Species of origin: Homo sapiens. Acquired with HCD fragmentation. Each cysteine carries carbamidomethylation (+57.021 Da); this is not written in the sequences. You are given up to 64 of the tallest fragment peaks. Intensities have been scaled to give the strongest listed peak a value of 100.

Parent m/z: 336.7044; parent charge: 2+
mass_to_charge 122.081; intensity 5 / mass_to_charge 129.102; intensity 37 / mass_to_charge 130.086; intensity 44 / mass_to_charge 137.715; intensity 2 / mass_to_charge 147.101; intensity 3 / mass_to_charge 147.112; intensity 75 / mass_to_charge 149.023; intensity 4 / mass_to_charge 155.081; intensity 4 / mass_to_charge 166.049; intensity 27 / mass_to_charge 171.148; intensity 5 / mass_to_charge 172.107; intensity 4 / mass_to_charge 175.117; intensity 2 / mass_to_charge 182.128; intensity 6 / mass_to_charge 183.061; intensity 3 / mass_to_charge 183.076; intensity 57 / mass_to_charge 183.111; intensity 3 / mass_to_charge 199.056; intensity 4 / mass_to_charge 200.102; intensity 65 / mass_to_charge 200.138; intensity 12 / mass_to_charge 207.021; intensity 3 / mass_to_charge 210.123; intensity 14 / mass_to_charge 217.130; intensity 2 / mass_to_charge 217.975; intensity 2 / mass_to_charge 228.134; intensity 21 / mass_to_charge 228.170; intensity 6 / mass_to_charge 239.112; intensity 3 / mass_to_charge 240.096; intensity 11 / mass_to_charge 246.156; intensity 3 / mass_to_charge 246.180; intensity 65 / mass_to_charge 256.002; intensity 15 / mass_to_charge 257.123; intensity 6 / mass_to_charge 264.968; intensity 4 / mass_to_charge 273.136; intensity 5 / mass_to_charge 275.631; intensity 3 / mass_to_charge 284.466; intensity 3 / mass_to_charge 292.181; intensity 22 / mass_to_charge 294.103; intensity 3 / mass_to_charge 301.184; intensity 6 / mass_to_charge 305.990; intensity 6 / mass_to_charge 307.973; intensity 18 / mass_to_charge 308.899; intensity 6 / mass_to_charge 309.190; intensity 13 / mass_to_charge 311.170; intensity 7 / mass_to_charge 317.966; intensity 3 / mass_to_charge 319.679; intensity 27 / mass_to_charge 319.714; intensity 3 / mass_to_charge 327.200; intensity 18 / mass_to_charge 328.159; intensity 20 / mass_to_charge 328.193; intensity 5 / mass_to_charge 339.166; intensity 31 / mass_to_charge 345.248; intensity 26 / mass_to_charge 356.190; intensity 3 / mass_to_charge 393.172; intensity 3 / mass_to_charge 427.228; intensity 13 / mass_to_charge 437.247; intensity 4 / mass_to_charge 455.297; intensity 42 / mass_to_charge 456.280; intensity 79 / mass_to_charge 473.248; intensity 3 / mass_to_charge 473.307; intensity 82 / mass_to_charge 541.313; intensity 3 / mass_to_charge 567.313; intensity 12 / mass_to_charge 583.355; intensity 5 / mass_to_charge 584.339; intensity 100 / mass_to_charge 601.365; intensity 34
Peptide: AQQVVK (99%)
Mods: none
Molecular formula: C29H53N9O9
Theoretical neutral mass: 671.3966 Da
Error: -3.5 ppm
Share of listed intensity explained: 73%
Bonds covered: 5 of 5
Measured neutral mass: 671.394 Da
Residues the ladder does not order: none
Fragment annotation: 584.339 (y5-NH3+), 473.307 (y4+), 456.280 (y4-NH3+), 147.112 (y1+), 246.180 (y2+), 200.102 (b2+), 183.076 (b2-NH3+), 130.086 (y1-NH3+), 455.297 (y4-H2O+), 129.102 (y1-H2O+), 601.365 (y5+), 345.248 (y3+), 228.134 (internal QV), 328.159 (b3+), 327.200 (internal QVV), 427.228 (b4+), 200.138 (internal QV-CO), 257.123 (internal QQ), 228.170 (y2-H2O+), 301.184 (y5++), 328.193 (p-NH3++), 172.107 (a2+), 356.190 (internal QQV)